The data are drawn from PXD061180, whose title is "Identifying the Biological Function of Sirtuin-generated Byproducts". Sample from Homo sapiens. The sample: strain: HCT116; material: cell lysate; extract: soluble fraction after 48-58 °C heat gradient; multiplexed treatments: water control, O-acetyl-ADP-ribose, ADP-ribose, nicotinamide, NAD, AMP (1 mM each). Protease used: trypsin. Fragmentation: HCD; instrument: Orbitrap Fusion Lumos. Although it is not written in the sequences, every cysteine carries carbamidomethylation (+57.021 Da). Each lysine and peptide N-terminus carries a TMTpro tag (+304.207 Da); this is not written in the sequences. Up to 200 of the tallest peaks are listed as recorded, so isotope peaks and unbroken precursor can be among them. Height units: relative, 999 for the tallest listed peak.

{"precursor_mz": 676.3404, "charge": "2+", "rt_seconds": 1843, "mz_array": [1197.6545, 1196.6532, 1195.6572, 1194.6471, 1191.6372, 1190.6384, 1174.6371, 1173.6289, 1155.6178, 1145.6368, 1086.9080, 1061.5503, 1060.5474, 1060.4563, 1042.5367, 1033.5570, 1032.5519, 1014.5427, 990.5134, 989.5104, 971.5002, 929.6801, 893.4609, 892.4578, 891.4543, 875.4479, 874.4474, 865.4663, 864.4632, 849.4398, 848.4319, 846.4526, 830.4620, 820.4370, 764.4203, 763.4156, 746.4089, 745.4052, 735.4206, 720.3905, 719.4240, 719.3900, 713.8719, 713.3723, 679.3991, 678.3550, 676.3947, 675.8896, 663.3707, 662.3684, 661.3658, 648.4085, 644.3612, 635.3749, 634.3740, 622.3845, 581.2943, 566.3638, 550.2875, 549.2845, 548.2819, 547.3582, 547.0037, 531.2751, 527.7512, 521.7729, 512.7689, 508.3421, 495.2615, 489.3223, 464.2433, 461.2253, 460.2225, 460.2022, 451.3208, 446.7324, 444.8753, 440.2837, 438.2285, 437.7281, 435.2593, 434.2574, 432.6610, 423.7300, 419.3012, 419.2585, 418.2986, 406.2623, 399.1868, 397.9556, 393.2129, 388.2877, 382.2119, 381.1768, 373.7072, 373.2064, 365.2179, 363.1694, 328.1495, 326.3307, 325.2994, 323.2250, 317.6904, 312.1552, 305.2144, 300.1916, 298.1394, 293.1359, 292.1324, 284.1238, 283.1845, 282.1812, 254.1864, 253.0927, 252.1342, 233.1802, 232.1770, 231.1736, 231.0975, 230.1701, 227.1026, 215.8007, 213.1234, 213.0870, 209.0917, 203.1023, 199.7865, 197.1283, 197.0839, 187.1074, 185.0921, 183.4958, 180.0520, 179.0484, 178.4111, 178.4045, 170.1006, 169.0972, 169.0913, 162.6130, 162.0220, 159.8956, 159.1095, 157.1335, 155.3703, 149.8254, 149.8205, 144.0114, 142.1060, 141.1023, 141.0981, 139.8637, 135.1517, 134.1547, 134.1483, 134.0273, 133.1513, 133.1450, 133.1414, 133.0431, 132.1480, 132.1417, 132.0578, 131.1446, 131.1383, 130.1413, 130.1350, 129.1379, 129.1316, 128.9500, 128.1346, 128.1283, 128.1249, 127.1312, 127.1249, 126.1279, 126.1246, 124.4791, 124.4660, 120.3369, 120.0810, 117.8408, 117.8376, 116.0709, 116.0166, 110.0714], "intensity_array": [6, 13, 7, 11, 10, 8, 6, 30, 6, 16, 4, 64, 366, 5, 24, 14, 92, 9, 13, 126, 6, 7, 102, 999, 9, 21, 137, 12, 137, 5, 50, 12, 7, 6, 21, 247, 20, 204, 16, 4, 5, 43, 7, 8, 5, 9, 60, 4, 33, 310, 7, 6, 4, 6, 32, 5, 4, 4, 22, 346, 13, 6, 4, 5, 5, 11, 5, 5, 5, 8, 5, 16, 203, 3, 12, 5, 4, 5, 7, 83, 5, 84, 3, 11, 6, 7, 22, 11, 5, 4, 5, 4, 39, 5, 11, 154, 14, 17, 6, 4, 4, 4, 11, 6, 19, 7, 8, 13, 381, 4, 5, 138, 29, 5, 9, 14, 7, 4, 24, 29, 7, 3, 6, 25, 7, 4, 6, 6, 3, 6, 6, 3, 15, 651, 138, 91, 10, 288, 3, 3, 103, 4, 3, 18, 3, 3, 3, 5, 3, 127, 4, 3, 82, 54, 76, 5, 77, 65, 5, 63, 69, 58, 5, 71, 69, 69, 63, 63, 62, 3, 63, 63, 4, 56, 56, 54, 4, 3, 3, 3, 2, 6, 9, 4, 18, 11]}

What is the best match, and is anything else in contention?
* EDITEPAIC - very strong

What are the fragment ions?
y1 179.0484; y2 292.1324; y3 363.1694; y4 460.2225; b1 434.2574; b2 549.2845; b3 662.3684; b4 763.4156; b5 892.4578; b6 989.5104; b7 1060.5474; b8 1173.6289; b2-H2O 531.2751; b3-H2O 644.3612; b4-H2O 745.4052; b5-H2O 874.4474; b6-H2O 971.5002; b7-H2O 1042.5367; b8-H2O 1155.6178; a1 406.2623; a3 634.3740; a4 735.4206; a5 864.4632; a7 1032.5519; a8 1145.6368; int(PA-CO) 141.1023; int(PA) 169.0972; int(TE-CO) 203.1023; int(EP-H2O) 209.0917; int(TE-H2O) 213.0870; int(EP) 227.1026; int(TE) 231.0975; int(PAI) 282.1812; int(EPA) 298.1394; int(TEP) 328.1495; int(TEPA) 399.1868; immonium C(cam) 133.0431; intact tag 305.2144; tag reporter 126.1246; tag reporter 126.1279; tag reporter 127.1249; tag reporter 127.1312; tag reporter 128.1249; tag reporter 128.1283; tag reporter 128.1346; tag reporter 129.1316; tag reporter 129.1379; tag reporter 130.1350; tag reporter 130.1413; tag reporter 131.1383; tag reporter 131.1446; tag reporter 132.1417; tag reporter 132.1480; tag reporter 133.1414; tag reporter 133.1450; tag reporter 133.1513; tag reporter 134.1483; tag reporter 134.1547; tag reporter 135.1517; int(PA-CO) 13C 142.1060; int(PA) 13C 170.1006; y1 13C 180.0520; int(PAI) 13C 283.1845; y2 13C 293.1359; b1 13C 435.2593; y4 13C 461.2253; b2 13C 550.2875; a3 13C 635.3749; b3 13C 663.3707; b4-H2O 13C 746.4089; b4 13C 764.4203; a5 13C 865.4663; b5-H2O 13C 875.4479; b5 13C 893.4609; b6 13C 990.5134; a7 13C 1033.5570; b7 13C 1061.5503; b8 13C 1174.6371

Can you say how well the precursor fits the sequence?
The computed m/z is 676.3404; the error is therefore +0.1 ppm.